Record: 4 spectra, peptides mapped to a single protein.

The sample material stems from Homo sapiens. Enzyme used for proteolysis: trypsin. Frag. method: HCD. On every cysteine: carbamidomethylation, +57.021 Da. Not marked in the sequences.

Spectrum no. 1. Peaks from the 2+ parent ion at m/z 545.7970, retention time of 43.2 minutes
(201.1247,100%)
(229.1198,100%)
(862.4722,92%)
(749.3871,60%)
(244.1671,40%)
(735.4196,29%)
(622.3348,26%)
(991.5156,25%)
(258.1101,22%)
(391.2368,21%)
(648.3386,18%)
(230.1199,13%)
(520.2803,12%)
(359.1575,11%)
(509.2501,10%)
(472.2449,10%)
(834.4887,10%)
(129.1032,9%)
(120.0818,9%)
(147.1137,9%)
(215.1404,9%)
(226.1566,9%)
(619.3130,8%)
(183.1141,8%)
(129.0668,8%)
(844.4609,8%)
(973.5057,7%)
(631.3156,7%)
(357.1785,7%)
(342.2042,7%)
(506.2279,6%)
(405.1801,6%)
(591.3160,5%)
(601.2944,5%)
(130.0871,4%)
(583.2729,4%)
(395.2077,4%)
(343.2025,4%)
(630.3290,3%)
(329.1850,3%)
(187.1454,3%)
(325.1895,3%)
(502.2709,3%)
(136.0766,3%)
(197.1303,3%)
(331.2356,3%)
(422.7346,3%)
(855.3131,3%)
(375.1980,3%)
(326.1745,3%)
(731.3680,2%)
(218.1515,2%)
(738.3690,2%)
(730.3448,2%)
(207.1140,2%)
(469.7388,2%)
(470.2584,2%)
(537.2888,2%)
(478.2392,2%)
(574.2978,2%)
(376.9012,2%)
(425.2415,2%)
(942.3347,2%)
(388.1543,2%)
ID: VELTQEFPK [near certain]
Marked peaks:
a2: 201.1247
b2: 229.1198
y7: 862.4722
y6: 749.3871
y2: 244.1671
y8: 991.5156
int. QE: 258.1101
y3: 391.2368
y5: 648.3386
y4: 520.2803
int. TQE: 359.1575
int. ELTQ: 472.2449
y1-H2O: 129.1032
imm. F: 120.0818
y1: 147.1137
int. LT: 215.1404
y2-H2O: 226.1566
y7-H2O: 844.4609
y8-H2O: 973.5057
y5-NH3: 631.3156
b3: 342.2042
int. TQEF: 506.2279
int. QEF: 405.1801
y1-NH3: 130.0871
int. LTQ: 343.2025
y5-H2O: 630.3290
int. LT-CO: 187.1454
int. LTQ-H2O: 325.1895
y4-H2O: 502.2709
int. LT-H2O: 197.1303
y7-H2O++: 422.7346
y6++: 375.1980
b4-H2O: 425.2415

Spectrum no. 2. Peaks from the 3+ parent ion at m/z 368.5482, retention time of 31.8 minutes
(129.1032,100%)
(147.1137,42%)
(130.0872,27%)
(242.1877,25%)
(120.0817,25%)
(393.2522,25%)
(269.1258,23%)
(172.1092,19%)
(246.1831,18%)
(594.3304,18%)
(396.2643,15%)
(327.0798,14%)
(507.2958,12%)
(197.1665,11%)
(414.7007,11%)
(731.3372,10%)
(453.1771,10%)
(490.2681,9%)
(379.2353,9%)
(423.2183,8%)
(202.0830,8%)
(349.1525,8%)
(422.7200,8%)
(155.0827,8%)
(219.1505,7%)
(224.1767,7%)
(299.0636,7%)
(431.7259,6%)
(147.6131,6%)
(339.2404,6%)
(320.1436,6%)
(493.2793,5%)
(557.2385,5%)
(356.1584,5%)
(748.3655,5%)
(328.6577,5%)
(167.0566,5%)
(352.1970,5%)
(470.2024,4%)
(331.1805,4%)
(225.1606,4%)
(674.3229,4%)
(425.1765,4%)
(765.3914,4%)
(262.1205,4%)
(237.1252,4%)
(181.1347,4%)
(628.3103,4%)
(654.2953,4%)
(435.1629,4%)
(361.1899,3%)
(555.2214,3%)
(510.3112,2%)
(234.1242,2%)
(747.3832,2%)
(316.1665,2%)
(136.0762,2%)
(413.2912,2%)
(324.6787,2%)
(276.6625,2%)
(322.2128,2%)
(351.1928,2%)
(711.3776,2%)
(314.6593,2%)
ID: KIPGNSNFVK [near certain]
Marked peaks:
y1-H2O: 129.1032
y1: 147.1137
y1-NH3: 130.0872
b2: 242.1877
imm. F: 120.0817
y3: 393.2522
int. PGN: 269.1258
y2: 246.1831
y5: 594.3304
b4: 396.2643
y4: 507.2958
y4-NH3: 490.2681
b4-NH3: 379.2353
y8-NH3++: 423.2183
int. NS: 202.0830
int. SNF: 349.1525
y8-H2O++: 422.7200
int. PG: 155.0827
b2-H2O: 224.1767
y8++: 431.7259
b3: 339.2404
b5-NH3: 493.2793
int. PGNS: 356.1584
y7-NH3: 748.3655
int. PGNSN: 470.2024
b2-NH3: 225.1606
y7: 765.3914
int. NF: 262.1205
int. NFV: 361.1899
b5: 510.3112
int. NF-CO: 234.1242
y7-H2O: 747.3832
b3-NH3: 322.2128
b7: 711.3776

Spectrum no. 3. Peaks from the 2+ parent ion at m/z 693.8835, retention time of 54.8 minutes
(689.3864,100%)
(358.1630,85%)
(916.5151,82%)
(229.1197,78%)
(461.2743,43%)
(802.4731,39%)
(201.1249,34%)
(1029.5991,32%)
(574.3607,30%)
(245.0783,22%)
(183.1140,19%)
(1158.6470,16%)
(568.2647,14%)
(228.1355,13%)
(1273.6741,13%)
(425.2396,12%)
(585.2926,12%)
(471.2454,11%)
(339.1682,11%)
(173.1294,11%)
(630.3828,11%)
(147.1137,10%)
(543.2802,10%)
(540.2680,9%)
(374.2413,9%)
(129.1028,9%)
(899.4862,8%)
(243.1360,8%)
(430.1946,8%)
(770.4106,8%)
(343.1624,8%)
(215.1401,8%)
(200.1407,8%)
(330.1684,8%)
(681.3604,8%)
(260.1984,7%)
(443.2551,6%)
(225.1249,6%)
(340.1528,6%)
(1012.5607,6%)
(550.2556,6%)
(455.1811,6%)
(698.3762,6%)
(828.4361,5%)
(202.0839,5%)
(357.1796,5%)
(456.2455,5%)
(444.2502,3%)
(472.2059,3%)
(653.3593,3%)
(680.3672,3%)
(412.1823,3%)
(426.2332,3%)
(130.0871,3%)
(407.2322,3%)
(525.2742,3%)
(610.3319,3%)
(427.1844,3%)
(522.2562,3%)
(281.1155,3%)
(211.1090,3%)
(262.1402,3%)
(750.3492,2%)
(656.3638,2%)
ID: LDELNIDISNIK [near certain]
Marked peaks:
y6: 689.3864
b3: 358.1630
y8: 916.5151
b2: 229.1197
y4: 461.2743
y7: 802.4731
a2: 201.1249
y9: 1029.5991
y5: 574.3607
int. DE: 245.0783
y10: 1158.6470
b5-NH3: 568.2647
int. LN: 228.1355
y11: 1273.6741
b5: 585.2926
b4: 471.2454
int. ELN-H2O: 339.1682
y1: 147.1137
y3: 374.2413
y1-H2O: 129.1028
y8-NH3: 899.4862
int. EL: 243.1360
int. DISN: 430.1946
int. NID: 343.1624
int. EL-CO: 215.1401
int. LN-CO: 200.1407
a3: 330.1684
y2: 260.1984
a4: 443.2551
int. EL-H2O: 225.1249
b3-H2O: 340.1528
b6: 698.3762
int. SN: 202.0839
int. ELN: 357.1796
int. LNID: 456.2455
y4-NH3: 444.2502
int. DELN: 472.2059
b6-H2O: 680.3672
y1-NH3: 130.0871
b2-H2O: 211.1090

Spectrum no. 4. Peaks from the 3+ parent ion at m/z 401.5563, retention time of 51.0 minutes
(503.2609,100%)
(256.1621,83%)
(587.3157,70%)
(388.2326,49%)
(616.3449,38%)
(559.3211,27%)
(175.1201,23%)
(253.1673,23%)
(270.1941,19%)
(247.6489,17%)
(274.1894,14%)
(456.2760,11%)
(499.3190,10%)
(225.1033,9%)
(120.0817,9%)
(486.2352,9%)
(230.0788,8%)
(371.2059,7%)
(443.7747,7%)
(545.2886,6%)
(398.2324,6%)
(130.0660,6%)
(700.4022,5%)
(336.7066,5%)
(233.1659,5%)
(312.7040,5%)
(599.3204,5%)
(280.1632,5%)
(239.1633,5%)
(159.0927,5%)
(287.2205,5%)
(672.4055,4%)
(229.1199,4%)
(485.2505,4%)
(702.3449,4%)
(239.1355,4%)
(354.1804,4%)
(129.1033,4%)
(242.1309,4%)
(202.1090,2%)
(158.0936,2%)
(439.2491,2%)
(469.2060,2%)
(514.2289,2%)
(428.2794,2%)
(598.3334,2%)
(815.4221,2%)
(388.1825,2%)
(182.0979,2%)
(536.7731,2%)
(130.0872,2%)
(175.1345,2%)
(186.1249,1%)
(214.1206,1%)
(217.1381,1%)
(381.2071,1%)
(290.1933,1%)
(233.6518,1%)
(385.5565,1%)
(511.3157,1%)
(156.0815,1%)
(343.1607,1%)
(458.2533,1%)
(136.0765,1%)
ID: LRWMLDNVR [near certain]
Marked peaks:
y4: 503.2609
b4: 587.3157
y3: 388.2326
y5: 616.3449
a4: 559.3211
y1: 175.1201
b2-NH3: 253.1673
b2: 270.1941
y2: 274.1894
b3: 456.2760
y4-NH3: 486.2352
int. DN: 230.0788
y3-NH3: 371.2059
y8++: 545.2886
b5: 700.4022
y5-NH3: 599.3204
imm. W: 159.0927
a5: 672.4055
int. LD: 229.1199
y4-H2O: 485.2505
y1-NH3: 158.0936
b3-NH3: 439.2491
a3: 428.2794
y5-H2O: 598.3334
b6: 815.4221
y8-NH3++: 536.7731
int. NV-CO: 186.1249
int. NV: 214.1206
int. LDN: 343.1607

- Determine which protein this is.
  Glycerol kinase 2 (GK2, Q14410).

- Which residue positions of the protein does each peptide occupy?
  VELTQEFPK (41-49), LDELNIDISNIK (75-86), KIPGNSNFVK (129-138), LRWMLDNVR (154-162).

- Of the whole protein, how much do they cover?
  40 of 553 amino acid residues (7%).